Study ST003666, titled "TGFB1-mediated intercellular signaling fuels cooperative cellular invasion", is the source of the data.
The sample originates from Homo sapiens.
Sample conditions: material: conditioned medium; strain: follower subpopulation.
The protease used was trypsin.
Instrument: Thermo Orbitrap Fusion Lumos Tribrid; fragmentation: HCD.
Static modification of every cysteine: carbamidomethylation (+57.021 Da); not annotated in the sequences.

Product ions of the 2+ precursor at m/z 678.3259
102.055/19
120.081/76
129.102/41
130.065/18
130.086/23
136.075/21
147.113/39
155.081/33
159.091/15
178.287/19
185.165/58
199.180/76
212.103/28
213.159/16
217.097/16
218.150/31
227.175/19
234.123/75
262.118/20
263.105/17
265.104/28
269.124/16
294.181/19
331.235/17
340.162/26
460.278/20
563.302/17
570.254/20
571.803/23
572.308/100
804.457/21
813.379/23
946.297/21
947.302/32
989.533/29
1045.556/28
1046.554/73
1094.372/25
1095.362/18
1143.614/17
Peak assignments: 147.11 is y1 +K; 294.18 is y2 +F; 227.18 is b2 +LI; 129.10 is y1-18; 130.09 is y1-17; 199.18 is a2; 102.06 is Imm-E; 120.08 is Imm-F
Best match: LIESGNEDGFFK
Estimated probability: 0.50
Next best: none found
Measured neutral mass: 1354.637 Da